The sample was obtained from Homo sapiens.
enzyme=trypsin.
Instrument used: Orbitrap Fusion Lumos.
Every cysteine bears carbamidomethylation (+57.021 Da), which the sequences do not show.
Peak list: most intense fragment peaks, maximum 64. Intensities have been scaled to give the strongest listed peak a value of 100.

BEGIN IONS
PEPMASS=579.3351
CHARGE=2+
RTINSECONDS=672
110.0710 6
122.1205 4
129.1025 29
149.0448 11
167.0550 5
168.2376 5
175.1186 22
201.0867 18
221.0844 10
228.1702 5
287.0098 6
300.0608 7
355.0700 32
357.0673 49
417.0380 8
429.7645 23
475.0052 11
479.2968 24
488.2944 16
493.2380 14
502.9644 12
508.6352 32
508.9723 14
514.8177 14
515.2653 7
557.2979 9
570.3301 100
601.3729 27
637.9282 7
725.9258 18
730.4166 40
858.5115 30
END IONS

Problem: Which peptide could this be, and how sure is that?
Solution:
#1 EAVKELGQKR: secure

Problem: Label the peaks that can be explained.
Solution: 175.1186 [y1] | 488.2944 [y4] | 601.3729 [y5] | 730.4166 [y6] | 858.5115 [y7] | 429.7645 [y7++] | 479.2968 [y8++] | 514.8177 [y9++] | 201.0867 [b2] | 557.2979 [b5] | 570.3301 [precursor-H2O++] | 228.1702 [internal-VK]

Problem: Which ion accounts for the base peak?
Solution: The peak at m/z 570.3301 is precursor-H2O++: the whole peptide after loss of water.